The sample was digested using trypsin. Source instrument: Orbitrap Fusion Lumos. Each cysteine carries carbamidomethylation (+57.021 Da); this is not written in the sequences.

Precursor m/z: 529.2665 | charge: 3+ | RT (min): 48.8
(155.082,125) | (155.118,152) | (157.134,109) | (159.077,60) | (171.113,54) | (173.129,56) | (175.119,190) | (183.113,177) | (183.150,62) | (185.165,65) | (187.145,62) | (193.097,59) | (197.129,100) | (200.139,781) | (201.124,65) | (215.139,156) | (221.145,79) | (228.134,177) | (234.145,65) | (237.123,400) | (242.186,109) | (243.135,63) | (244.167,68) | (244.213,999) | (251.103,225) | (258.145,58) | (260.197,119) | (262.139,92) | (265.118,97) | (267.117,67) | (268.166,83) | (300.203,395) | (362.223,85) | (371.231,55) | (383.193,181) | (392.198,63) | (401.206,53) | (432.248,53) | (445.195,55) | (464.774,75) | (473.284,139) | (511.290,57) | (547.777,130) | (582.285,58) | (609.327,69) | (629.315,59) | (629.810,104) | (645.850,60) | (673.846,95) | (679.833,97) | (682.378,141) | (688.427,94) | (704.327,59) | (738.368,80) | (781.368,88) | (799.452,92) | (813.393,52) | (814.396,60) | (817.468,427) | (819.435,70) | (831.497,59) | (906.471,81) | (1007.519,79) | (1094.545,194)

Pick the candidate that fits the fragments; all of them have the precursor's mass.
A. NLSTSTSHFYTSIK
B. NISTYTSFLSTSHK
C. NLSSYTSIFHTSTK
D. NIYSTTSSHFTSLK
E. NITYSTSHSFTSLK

E fits best. Matched ions (b and y): 3 for A, 5 for B, 2 for C, 6 for D and 10 for E.

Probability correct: 99%
Peak identities: 200.139 = a2; 1094.545 = y10; 228.134 = b2; 682.378 = y6; 547.777 = y10^2; 260.197 = y2; 242.186 = y2-H2O; 679.833 = y12^2; 906.471 = y8; 1007.519 = y9; 819.435 = y7; 629.315 = y11^2